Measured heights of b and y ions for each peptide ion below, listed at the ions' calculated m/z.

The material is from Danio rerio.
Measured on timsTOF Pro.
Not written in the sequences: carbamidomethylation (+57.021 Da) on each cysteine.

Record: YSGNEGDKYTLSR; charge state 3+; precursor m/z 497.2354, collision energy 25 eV
251.10=29 [b2] 262.15=31 [y2] 320.18=34 [y5^2] 375.24=29 [y3] 384.22=33 [y6^2]
470.25=47 [y8^2] 476.28=53 [y4] 534.77=53 [y9^2] 591.79=41 [y10^2] 620.30=100 [y11^2]
639.35=64 [y5] 663.82=75 [y12^2] 767.44=34 [y6] 851.35=9 [b8] 939.49=34 [y8]
1068.53=8 [y9]

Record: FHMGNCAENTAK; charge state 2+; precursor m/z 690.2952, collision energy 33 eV
218.15=7 [y2] 285.13=63 [b2] 319.20=20 [y3] 416.18=100 [b3] 433.24=43 [y4]
473.20=39 [b4] 562.28=21 [y5] 587.24=45 [b5] 633.32=20 [y6] 747.27=30 [b6]
793.35=23 [y7] 818.31=8 [b7] 907.39=18 [y8] 947.35=25 [b8] 964.42=95 [y9]
1061.39=33 [b9] 1095.46=62 [y10] 1162.44=7 [b10] 1233.48=24 [b11]

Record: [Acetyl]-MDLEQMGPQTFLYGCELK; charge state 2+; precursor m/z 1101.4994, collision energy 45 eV
260.20=13 [y2] 289.09=5 [b2] 389.24=34 [y3] 402.17=95 [b3] 531.21=100 [b4]
549.27=32 [y4] 606.29=90 [y5] 659.27=67 [b5] 769.35=51 [y6] 790.31=25 [b6]
847.33=37 [b7] 882.44=34 [y7] 944.39=14 [b8] 1029.51=15 [y8] 1130.56=15 [y9]
1173.49=17 [b10] 1355.67=18 [y11] 1412.69=24 [y12]

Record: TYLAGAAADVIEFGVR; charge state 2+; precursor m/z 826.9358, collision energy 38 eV
265.12=66 [b2] 274.19=8 [y2] 331.21=20 [y3] 378.20=100 [b3] 449.24=31 [b4]
478.28=26 [y4] 506.26=4 [b5] 577.30=38 [b6] 607.32=32 [y5] 648.34=21 [b7]
719.37=2 [b8] 720.40=42 [y6] 819.47=13 [y7] 834.40=10 [b9] 933.47=4 [b10]
934.50=43 [y8] 1005.54=8 [y9] 1046.55=5 [b11] 1076.57=41 [y10] 1147.61=23 [y11]
1204.63=11 [y12] 1275.67=6 [y13] 1322.66=6 [b13] 1388.75=1 [y14]